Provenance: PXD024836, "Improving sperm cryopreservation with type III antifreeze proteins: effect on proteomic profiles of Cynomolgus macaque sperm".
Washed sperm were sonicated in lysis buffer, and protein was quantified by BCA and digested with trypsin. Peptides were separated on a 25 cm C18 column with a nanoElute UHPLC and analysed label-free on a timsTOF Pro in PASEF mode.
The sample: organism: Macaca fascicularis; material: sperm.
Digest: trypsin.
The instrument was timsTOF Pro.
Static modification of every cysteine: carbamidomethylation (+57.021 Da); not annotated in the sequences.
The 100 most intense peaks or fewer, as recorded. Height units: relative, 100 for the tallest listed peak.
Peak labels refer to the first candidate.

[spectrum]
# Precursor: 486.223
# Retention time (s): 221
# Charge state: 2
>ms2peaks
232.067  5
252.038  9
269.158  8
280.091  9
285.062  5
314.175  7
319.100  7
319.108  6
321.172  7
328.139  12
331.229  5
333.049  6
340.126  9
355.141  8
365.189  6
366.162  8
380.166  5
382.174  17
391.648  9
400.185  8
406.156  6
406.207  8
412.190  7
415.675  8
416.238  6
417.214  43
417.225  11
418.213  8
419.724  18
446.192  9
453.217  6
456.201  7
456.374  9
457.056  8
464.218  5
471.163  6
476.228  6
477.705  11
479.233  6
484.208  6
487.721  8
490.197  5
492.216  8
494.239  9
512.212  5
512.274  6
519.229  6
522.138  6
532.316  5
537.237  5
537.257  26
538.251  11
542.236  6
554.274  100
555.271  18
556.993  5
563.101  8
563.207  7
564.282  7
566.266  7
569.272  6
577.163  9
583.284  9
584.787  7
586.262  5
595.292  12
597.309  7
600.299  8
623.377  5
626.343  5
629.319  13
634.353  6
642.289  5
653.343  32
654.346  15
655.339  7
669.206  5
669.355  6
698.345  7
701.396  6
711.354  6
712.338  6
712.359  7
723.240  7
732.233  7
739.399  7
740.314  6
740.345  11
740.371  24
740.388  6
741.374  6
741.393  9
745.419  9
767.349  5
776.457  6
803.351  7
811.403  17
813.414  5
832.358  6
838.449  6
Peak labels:
mz,ion
417.225,y4+
554.274,y5+
653.343,y6+
740.388,y7+
811.403,y8+
406.207,y8++
319.108,b3+
400.185,y4-NH3+
537.257,y5-NH3+
477.705,prec-NH3++
365.189,internal-VHGA
380.166,internal-HGAN
654.346,y6+ isotope
Peptide: CASVHGANR
Estimated probability: 99%
Calculated mass: 970.4403 Da
Intensity explained: 27%
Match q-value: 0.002
Neutral mass: 970.431 Da
Cleavage: one end was not made by the enzyme
Stretches of unproven order: G6-R9